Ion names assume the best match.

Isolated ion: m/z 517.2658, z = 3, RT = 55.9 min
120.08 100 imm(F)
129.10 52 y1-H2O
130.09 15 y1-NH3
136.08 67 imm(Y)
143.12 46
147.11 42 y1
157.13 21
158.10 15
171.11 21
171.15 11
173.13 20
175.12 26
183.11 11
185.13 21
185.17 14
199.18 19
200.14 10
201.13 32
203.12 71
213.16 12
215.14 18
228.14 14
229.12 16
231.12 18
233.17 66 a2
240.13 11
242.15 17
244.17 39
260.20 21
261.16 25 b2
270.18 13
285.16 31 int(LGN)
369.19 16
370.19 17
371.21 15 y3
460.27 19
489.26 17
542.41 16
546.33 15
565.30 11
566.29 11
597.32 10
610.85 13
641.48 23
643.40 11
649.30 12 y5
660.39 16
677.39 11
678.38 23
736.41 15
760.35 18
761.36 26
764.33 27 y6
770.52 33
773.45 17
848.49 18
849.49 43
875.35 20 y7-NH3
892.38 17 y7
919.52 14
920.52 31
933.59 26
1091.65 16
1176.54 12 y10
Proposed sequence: FLLGNLQDYDHSK
How sure: 0.99
Also possible: none
PTMs: none; Calculated monoisotopic mass: 1548.7573 Da; Observed mass: 1548.776 Da

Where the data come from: The protease used was trypsin. Precursors were fragmented using HCD; instrument: Orbitrap Fusion Lumos.